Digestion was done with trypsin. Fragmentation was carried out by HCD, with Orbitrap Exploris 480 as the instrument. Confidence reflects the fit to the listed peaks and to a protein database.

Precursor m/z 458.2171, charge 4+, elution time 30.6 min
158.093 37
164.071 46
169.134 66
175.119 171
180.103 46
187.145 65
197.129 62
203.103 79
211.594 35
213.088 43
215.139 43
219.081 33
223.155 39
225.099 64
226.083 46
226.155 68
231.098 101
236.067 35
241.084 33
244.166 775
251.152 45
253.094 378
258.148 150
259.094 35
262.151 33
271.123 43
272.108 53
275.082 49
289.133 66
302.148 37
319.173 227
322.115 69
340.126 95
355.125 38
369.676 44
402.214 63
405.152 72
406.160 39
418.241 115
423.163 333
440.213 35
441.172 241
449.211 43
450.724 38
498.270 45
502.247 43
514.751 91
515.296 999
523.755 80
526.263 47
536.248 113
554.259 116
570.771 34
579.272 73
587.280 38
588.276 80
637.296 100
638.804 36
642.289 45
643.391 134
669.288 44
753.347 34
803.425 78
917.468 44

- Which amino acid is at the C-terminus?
  R = arginine.

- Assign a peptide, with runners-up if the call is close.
  1. DHSTLTEENC[Carbamidomethyl]KPVGSR (99%)

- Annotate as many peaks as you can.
  y1 +R 175.119; y2 +S 262.151; y3 +G 319.173; y4 +V 418.241; y5 +P 515.296; y5++ 258.148; y6 +K 643.391; y7 +C[Carbamidomethyl] 803.425; y7++ 402.214; y8 +N 917.468; y9++ +E 523.755; y10++ +E 588.276; y11++ +T 638.804; b2 +DH 253.094; b3 +S 340.126; b4 +T 441.172; b5 +L 554.259; y1-NH3 158.093; y3-NH3 302.148; y5-NH3 498.270; y8-NH3++ 450.724; y9-H2O++ 514.751; y10-H2O++ 579.272; b3-H2O 322.115; b4-H2O 423.163; b5-H2O 536.248; b6-H2O 637.296; a2 225.099; a5 526.263; int(PV-CO) 169.134; int(TL-CO) 187.145; int(PV) 197.129; int(TE-CO) 203.103; int(TE-H2O) 213.088; int(TL) 215.139; int(KP) 226.155; int(TE) 231.098; int(EE-H2O) 241.084; int(EE) 259.094; int(NC[Carbamidomethyl]) 275.082; int(C[Carbamidomethyl]K) 289.133

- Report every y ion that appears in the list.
  y1, y2, y3, y4, y5, y6, y7, y8, y9, y10 and y11.

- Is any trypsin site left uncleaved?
  Zero missed sites.

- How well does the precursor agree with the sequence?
  The m/z calculates to 458.2166, so the error is +1.0 ppm.